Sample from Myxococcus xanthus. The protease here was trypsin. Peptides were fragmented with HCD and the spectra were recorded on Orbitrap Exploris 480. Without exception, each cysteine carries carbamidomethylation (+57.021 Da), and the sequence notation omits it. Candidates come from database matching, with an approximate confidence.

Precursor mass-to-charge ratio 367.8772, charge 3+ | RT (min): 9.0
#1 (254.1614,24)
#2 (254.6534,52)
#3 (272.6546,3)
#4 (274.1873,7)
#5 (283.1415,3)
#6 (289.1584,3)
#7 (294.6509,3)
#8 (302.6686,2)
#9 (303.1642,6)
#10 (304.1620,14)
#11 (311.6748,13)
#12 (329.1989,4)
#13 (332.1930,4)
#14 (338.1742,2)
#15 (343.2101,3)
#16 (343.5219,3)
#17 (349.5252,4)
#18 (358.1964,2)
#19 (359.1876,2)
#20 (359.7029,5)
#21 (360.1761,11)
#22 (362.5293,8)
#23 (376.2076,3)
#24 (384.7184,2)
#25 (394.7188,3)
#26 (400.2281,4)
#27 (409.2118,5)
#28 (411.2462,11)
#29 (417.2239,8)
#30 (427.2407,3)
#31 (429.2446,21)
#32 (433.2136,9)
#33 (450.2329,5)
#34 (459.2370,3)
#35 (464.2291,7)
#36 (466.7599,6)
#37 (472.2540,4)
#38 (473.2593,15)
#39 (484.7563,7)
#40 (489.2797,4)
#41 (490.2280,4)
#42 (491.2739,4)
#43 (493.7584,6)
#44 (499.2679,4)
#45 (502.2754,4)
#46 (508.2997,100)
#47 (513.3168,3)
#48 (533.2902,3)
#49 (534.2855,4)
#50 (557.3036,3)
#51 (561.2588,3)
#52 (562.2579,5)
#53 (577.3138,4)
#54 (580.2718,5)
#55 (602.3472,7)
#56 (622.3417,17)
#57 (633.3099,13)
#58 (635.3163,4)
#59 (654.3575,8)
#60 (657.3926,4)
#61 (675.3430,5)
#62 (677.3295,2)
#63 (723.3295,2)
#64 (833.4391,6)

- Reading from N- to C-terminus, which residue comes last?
  Lysine [K].

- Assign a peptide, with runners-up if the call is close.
  #1 RPPPPGAPGAGK (99%)

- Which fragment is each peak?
  y4 (332.1930), y5 (429.2446), y7 (557.3036), y8 (654.3575), y9(2+) (376.2076), y11(2+) (473.2593), b2 (254.1614), b6 (602.3472)

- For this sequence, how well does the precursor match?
  Theoretical m/z = 367.8770, thus error = +0.6 ppm.

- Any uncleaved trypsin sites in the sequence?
  None.

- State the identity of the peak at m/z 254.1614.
  Peak m/z 254.1614 -> b2: the first 2 residues (RP), charge 1+.

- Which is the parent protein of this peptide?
  Translation initiation factor IF-3 (infC, P48516), residues 198 to 209.